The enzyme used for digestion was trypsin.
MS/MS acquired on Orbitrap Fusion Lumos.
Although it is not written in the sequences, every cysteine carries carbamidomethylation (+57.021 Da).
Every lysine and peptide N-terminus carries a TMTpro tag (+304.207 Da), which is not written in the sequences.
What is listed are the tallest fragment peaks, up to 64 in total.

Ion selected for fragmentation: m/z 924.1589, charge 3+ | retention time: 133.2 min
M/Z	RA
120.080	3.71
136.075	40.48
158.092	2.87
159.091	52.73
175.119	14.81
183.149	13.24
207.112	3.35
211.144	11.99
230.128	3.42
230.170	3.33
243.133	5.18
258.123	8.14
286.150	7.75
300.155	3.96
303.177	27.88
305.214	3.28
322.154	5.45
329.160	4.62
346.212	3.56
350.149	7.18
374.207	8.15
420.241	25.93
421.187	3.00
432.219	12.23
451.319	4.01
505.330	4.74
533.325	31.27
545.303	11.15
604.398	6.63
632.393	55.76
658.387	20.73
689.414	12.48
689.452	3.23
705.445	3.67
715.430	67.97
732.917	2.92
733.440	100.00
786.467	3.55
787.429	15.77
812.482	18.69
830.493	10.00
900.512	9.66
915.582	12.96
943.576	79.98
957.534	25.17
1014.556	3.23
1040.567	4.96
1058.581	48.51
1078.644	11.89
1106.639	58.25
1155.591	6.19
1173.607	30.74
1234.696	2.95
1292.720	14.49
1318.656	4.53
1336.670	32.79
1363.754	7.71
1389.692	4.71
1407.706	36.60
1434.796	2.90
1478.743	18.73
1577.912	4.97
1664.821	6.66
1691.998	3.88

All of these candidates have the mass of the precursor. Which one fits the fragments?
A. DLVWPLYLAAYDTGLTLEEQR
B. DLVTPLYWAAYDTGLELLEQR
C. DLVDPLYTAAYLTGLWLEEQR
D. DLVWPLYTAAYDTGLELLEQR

B
Per candidate, the matched b and y ions number 6 for A, 24 for B, 10 for C and 19 for D.

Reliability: 99%
Assignments: 733.44 [b_4] | 943.58 [b_6] | 715.43 [b_4-18] | 1106.64 [b_7] | 632.39 [b_3] | 159.09 [W immonium] | 1058.58 [y_9] | 136.08 [Y immonium] | 1407.71 [y_12] | 1336.67 [y_11] | 533.33 [b_2] | 1173.61 [y_10] | 303.18 [y_2] | 420.24 [b_1] | 957.53 [y_8] | 658.39 [y_5] | 1478.74 [y_13] | 812.48 [b_5-18] | 787.43 [y_6] | 175.12 [y_1] | 1292.72 [b_8] | 183.15 [internal PL-28] | 915.58 [a_6] | 432.22 [y_3] | 211.14 [internal PL] | 1078.64 [a_7] | 545.30 [y_4] | 830.49 [b_5] | 900.51 [y_7] | 374.21 [internal PLY] | 258.12 [internal WA] | 286.15 [y_2-17] | 1363.75 [b_9] | 350.15 [internal YW] | 1664.82 [y_14] | 604.40 [a_3] | 1155.59 [y_10-18] | 322.15 [internal YW-28] | 243.13 [internal LE] | 1040.57 [y_9-18] | 505.33 [a_2] | 1389.69 [y_12-18] | 329.16 [internal WAA] | 1318.66 [y_11-18] | 300.16 [internal GLE] | 705.45 [a_4] | 230.13 [internal WA-28] | 305.21 [whole tag] | 421.19 [internal YWA] | 1434.80 [b_10] | 158.09 [y_1-17]